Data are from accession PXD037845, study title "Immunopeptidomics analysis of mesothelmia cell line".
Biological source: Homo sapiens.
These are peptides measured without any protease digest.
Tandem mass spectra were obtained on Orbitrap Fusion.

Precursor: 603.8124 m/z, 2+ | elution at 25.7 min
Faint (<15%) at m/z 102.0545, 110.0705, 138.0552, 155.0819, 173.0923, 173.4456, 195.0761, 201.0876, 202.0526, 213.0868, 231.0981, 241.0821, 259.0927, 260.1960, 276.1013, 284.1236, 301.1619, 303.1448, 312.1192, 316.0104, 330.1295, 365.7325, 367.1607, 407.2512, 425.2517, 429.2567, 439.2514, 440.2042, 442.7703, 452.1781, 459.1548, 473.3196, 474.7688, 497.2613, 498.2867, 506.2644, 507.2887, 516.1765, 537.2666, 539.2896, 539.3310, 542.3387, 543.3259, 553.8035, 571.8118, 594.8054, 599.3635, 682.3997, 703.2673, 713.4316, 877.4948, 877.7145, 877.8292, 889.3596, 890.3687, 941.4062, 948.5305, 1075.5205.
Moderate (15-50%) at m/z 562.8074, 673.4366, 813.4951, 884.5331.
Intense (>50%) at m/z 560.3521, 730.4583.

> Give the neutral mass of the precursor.
Take the m/z, subtract 1.00728, multiply what remains by 2, and you get 1205.610 Da.

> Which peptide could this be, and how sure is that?
EEAM(+15.99)GLSGRKL (very high)

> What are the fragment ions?
260.20: y2
473.32: y4
560.35: y5
673.44: y6
730.46: y7
365.73: y7++
877.49: y8
439.25: y8++
948.53: y9
474.77: y9++
539.29: y10++
259.09: b2
330.13: b3
1075.52: b10
542.34: y5-H2O
543.33: y5-NH3
713.43: y7-NH3
813.50: y8-CH4SO
407.25: y8-CH4SO++
884.53: y9-CH4SO
442.77: y9-CH4SO++
507.29: y10-CH4SO++
241.08: b2-H2O
312.12: b3-H2O
459.15: b4-H2O
516.18: b5-H2O
102.05: a1
231.10: a2
571.81: prec-CH4SO++
594.81: prec-H2O++
173.09: internal EA-CO
201.09: internal EA
276.10: internal AM(+15.99)G
301.16: internal SGR
429.26: internal SGRK

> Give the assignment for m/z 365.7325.
The ion at m/z 365.7325 is y7++, corresponding to the last 7 residues (GLSGRKL), charge 2+.

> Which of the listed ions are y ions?
y2, y4, y5, y6, y7, y8, y9 and y10.